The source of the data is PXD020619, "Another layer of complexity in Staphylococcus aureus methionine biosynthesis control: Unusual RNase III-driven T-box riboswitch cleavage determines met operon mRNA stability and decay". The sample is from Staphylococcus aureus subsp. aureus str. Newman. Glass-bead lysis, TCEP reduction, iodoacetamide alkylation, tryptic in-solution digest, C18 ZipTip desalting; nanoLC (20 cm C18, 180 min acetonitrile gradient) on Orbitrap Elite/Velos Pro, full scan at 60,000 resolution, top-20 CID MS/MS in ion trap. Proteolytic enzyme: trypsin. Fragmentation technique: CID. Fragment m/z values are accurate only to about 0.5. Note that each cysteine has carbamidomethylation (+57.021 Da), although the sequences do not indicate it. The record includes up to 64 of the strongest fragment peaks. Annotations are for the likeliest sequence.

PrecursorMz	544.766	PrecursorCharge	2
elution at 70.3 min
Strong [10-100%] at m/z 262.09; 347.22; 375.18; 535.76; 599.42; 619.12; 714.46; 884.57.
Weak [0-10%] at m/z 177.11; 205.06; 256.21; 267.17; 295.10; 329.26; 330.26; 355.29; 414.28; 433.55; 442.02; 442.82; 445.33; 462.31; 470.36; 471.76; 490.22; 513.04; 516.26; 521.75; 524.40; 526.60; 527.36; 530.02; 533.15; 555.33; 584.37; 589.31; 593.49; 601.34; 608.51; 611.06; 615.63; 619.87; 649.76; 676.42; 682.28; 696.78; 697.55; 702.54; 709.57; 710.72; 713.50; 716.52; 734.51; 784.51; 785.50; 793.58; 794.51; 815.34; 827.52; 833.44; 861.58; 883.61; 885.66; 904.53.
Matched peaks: 256.21 y2, 355.29 y3, 470.36 y4, 599.42 y5, 714.46 y6, 827.52 y7, 884.57 y8, 205.06 b2, 262.09 b3, 375.18 b4, 490.22 b5, 619.12 b6, 833.44 b8, 904.53 b9, 177.11 a2, 347.22 a4, 462.31 a5, 535.76 prec-H2O 2+, 885.66 y8 isotope
Shortlist:
* GFGIDEDVAR(+10) (very high)
Formula: C40[13C]6H71N9[15N]4O17 | Organism: Staphylococcus aureus | Residues the ladder does not order: G1-F2